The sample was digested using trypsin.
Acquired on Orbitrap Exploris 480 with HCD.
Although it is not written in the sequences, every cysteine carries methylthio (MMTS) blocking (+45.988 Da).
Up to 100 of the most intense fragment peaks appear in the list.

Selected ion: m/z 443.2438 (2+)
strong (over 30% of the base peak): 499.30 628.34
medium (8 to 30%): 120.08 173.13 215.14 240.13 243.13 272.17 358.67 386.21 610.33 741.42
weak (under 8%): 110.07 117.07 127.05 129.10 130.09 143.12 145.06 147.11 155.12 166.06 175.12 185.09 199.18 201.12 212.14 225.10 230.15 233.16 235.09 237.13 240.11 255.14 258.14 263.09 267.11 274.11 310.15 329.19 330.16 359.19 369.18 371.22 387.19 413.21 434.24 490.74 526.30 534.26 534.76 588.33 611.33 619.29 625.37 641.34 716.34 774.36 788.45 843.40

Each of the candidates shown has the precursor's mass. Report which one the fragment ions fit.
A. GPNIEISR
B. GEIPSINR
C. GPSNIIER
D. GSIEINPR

GSIEINPR, labeled D. How many b and y ions match? 1 for A, 1 for B, 1 for C and 10 for D.

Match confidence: 0.99
Assigned peaks: 117.07 a2; 127.05 b2-H2O; 145.06 b2; 173.13 internal SI-CO; 175.12 y1; 201.12 internal SI; 215.14 internal IE-CO; 230.15 a3; 240.13 b3-H2O; 243.13 internal IE; 255.14 y2-NH3; 258.14 b3; 272.17 y2; 330.16 internal SIE; 371.22 y6^2+; 386.21 y3; 387.19 b4; 434.24 precursor-H2O^2+; 499.30 y4; 610.33 y5-H2O; 628.34 y5; 741.42 y6